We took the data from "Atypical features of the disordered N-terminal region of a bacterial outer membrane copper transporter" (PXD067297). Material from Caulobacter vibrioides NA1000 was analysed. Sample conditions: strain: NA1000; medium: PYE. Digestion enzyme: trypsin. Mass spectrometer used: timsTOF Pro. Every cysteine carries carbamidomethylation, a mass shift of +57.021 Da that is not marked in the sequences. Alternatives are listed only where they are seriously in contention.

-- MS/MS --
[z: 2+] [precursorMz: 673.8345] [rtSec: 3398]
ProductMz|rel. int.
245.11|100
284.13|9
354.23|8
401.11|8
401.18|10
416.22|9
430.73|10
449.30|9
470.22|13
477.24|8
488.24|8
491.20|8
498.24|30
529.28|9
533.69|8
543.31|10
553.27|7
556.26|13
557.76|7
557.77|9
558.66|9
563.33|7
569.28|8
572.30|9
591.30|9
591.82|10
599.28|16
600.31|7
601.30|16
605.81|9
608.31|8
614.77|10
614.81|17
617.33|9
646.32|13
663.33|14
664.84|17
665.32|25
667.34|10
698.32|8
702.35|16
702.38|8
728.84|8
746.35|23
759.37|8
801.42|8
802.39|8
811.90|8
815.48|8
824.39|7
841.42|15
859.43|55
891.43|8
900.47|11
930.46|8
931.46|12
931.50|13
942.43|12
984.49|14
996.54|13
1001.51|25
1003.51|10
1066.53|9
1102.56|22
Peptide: TPWVDFLAATPE (prob. 99%)
Mods: none; Monoisotopic mass: 1345.6554 Da; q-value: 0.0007; Organism: Caulobacter vibrioides
Peak annotations:
  245.11 y2 +PE
  488.24 y5 +AAT
  599.28 b5
  746.35 b6 +F
  859.43 b7 +L
  930.46 b8 +A
  1001.51 b9 +A
  1102.56 b10 +T
  470.22 y5-H2O
  841.42 b7-H2O
  664.84 precursor-H2O++
  665.32 precursor-NH3++
  401.18 int(WVD)